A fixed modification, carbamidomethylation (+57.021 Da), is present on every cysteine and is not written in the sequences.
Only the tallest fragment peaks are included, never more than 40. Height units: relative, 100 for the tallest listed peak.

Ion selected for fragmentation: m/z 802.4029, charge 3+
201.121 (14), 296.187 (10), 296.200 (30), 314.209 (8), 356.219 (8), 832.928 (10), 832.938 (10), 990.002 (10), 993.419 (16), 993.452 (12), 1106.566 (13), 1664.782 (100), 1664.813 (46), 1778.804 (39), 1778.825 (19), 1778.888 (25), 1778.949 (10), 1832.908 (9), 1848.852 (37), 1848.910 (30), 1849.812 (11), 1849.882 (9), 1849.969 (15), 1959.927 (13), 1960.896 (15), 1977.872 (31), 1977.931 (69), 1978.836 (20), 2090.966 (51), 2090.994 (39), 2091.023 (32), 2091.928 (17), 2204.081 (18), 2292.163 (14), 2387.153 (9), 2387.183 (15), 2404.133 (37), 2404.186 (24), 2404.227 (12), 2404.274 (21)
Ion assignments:
201.12 b2
296.20 b3-H2O
314.21 b3
356.22 int(ILE)
993.42 y8
1664.78 y14
1778.83 y15
1849.88 y16
1960.90 y17-H2O
Proposed peptide: LSILEANPNTFVLPHHCDAEK
Certainty: 0.90
Molecular formula: C106H165N29O33S | Cleavages seen: 6 of 20 | Observed mass: 2404.187 Da | Residues whose order the peaks leave open: L1-S2, L4-E5, P8-L13, P14-K21

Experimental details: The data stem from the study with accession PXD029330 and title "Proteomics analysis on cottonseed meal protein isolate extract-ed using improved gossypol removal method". Derived from Gossypium hirsutum. The sample: material: cottonseed meal protein isolate; treatment: gossypol removal (phosphoric acid in ethanol). The peptides result from digestion with trypsin. Recorded on TripleTOF 6600.